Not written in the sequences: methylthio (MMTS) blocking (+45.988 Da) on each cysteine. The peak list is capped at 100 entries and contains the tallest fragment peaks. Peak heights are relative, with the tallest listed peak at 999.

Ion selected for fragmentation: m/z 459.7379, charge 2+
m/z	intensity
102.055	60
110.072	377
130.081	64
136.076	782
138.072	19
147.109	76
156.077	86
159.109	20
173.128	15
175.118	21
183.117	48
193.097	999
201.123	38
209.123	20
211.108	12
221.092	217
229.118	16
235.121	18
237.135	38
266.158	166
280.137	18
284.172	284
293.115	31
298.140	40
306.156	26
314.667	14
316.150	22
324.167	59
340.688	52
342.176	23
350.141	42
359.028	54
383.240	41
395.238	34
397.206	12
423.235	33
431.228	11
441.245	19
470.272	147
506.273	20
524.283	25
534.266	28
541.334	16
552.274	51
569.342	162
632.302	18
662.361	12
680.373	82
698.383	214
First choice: GYEVSVHK
Estimated probability: 99%
PTMs: none; Formula: C41H63N11O13; Theoretical neutral mass: 917.4607 Da; Error: +0.6 ppm; Matched intensity: 80%; Bonds covered: 6 of 7; Stretches of unproven order: H7-K8
Ion assignments: 102.055 (Imm-E), 110.072 (Imm-H), 136.076 (Imm-Y), 193.097 (a2), 201.123 (int. EV-CO), 211.108 (int. EV-H2O), 221.092 (b2), 229.118 (int. EV), 237.135 (int. VH), 284.172 (y2), 293.115 (int. YE), 298.140 (int. EVS-H2O), 306.156 (int. SVH-H2O), 316.150 (int. EVS), 324.167 (int. SVH), 340.688 (y6-H2O++), 383.240 (y3), 423.235 (int. VSVH), 431.228 (y7++), 470.272 (y4), 569.342 (y5), 680.373 (y6-H2O), 698.383 (y6)

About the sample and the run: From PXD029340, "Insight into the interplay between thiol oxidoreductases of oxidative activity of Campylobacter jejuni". This sample is of Campylobacter jejuni subsp. jejuni 81116 origin. The sample: strain: 81116; genome: CP000814; material: cells; extract: periplasmic proteins (osmotic shock, TCA precipitation); medium: BHI with 5% fetal bovine serum; time: 16-18 h; setting: microaerobic, 37 °C. Digested with trypsin. Recorded on Q Exactive.